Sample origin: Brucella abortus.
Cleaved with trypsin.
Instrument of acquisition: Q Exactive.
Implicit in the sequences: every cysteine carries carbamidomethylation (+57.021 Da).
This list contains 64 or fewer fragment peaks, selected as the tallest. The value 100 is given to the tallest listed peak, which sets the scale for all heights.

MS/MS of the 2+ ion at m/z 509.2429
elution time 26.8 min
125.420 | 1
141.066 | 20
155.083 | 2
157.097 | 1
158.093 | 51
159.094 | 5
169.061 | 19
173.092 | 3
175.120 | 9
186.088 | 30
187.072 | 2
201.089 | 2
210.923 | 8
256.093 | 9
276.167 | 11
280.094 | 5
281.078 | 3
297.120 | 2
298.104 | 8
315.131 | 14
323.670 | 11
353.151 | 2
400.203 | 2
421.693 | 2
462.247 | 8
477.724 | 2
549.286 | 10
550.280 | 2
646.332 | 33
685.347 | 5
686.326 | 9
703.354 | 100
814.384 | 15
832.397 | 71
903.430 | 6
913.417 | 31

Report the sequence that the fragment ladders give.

The neutral mass is 1016.471 Da for the 2+ precursor at m/z 509.2429.

Start at 19.018 (water plus a proton) and follow the y series from the C-terminus:
y1 175.120: +156.102 = R
y2 276.167: +101.047 = T
y3 462.247: +186.080 = W
y5 646.332: +184.085 = possibly P + S
y6 703.354: +57.022 = G
y7 832.397: +129.043 = E
y8 903.430: +71.033 = A
MH+ - last y ion: 114.05 = N

b series, reading in from the N-terminus, initial value a proton (1.007):
b2 186.088: +185.081 = possibly A + N, or G + Q
b3 315.131: +129.043 = E

These singly charged ions give only part of the sequence: NAEG(184.085 Da)WTR.

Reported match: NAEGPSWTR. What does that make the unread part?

Gap 184.085 -> PS (184.085)
Total: 1016.468 Da calculated, 1016.471 Da from the precursor.

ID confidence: 0.99
Fragment ions: 175.120 y1 | 276.167 y2 | 462.247 y3 | 646.332 y5 | 323.670 y5^2+ | 703.354 y6 | 832.397 y7 | 903.430 y8 | 186.088 b2 | 315.131 b3 | 685.347 y6-18 | 686.326 y6-17 | 814.384 y7-18 | 169.061 b2-17 | 297.120 b3-18 | 298.104 b3-17 | 158.093 a2 | 155.083 GP internal | 173.092 AE-28 internal | 187.072 EG internal | 201.089 AE internal | 159.094 Imm-W